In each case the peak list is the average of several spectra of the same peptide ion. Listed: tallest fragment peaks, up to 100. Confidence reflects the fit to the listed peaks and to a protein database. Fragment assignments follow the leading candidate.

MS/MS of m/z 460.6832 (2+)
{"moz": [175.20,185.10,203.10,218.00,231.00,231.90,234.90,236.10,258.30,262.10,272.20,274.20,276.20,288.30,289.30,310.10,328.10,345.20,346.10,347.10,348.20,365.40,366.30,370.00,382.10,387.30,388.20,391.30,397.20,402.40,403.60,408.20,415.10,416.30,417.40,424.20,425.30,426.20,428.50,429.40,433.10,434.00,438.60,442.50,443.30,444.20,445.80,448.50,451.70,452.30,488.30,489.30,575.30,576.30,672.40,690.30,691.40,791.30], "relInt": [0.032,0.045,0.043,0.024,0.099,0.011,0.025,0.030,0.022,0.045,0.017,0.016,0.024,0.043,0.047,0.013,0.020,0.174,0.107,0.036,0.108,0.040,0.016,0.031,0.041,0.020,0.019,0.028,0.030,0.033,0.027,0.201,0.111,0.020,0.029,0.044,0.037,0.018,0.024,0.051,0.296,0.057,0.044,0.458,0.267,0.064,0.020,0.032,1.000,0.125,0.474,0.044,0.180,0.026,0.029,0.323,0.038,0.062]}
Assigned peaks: y1 +R = 175.20; y2 +S = 262.10; y3 +E = 391.30; y4 +P = 488.30; y5 +S = 575.30; y6 +D = 690.30; b2 +DD = 231.00; b3 +D = 346.10; b4 +S = 433.10; b3-H2O = 328.10; b4-H2O = 415.10; a2 = 203.10; precursor-H2O++ = 451.70; b4-H2O isotope = 416.30; b4 isotope = 434.00; y4 isotope = 489.30; y5 isotope = 576.30; y6 isotope = 691.40
Peptide call: DDDSPESR, probability 99%
Modifications: none | Theoretical neutral mass: 919.3519 Da | Explained intensity: 55% | Bond coverage: 6 of 7 | Residues the ladder does not order: none

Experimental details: The specimen is from Schizosaccharomyces pombe. Fragmented using CID. Expect fragment mass errors of up to 0.5 m/z.